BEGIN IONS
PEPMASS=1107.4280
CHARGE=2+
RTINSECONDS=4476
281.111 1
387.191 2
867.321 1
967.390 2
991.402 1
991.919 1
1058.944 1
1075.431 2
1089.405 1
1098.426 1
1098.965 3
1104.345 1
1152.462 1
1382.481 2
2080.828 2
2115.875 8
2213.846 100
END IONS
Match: KEEPKEES(ph)DDDM(ox)GFSLFD, 90%
Mods: phosphorylation on S8 and oxidation on M12; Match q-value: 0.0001; Measured neutral mass: 2212.841 Da
Fragment ions:
387.191 → b3+
2080.828 → b17+
1075.431 → precursor-CH4SO++
967.390 → b16++
1382.481 → b11+
991.919 → b17-H3PO4++
281.111 → y2+
867.321 → b14++
1098.426 → precursor-H2O++
1152.462 → b9+

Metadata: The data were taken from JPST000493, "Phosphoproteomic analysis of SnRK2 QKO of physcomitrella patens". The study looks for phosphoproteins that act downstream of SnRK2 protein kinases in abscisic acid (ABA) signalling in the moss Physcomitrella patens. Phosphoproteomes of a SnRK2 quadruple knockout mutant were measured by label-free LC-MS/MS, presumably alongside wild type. Recorded for this sample: organism: Physcomitrella patens. Proteolysis: trypsin. Analysis was carried out on TripleTOF 5600.